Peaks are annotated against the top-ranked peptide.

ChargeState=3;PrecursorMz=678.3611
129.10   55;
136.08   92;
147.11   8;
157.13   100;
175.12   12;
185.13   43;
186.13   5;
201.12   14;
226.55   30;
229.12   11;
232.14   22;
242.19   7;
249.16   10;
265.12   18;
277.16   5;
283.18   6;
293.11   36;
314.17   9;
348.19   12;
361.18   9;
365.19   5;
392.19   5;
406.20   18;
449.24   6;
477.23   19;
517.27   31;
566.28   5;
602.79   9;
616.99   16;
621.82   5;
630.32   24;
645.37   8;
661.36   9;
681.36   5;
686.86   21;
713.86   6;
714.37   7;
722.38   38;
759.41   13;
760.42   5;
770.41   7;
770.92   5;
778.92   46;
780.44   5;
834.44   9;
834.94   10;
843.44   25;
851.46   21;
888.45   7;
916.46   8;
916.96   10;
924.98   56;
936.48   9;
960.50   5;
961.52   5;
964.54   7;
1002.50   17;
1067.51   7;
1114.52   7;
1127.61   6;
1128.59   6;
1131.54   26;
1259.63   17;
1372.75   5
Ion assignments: {"175.12": "y1", "232.14": "y2", "361.18": "y3", "517.27": "y5", "645.37": "y6", "759.41": "y7", "888.45": "y8", "1002.50": "y9", "1131.54": "y10", "566.28": "y10++", "1259.63": "y11", "630.32": "y11++", "686.86": "y12++", "722.38": "y13++", "778.92": "y14++", "843.44": "y15++", "924.98": "y16++", "616.99": "y16+++", "185.13": "b2", "348.19": "b3", "477.23": "b4", "661.36": "b6", "1114.52": "y10-NH3", "713.86": "y13-NH3++", "770.41": "y14-NH3++", "834.44": "y15-H2O++", "834.94": "y15-NH3++", "916.46": "y16-NH3++", "1127.61": "b10-H2O", "1128.59": "b10-NH3", "157.13": "a2", "449.24": "a4", "201.12": "int. VE-CO", "229.12": "int. VE", "242.19": "int. LK", "249.16": "int. IY-CO", "265.12": "int. YE-CO", "277.16": "int. IY", "293.11": "int. YE", "314.17": "int. ELA", "406.20": "int. IYE", "136.08": "immonium Y", "714.37": "y13-NH3++ isotope", "916.96": "y16-NH3++ isotope"}
Possible sequences:
- AIYELALKENENKGVEGR | near certain
Precursor mass error: +1.3 ppm
Share of listed intensity explained: 81%
From protein: Uncharacterized protein (Ferpe_0567, H9UB08)
Organism: Fervidobacterium pennivorans
Order not shown by the fragments: A1-I2, G14-V15

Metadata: This sample is of Fervidobacterium pennivorans DSM 9078 origin. The sample: strain: DSM 9078; genome: CP003260. The proteins underwent trypsin digestion. Source instrument: Orbitrap Exploris 480.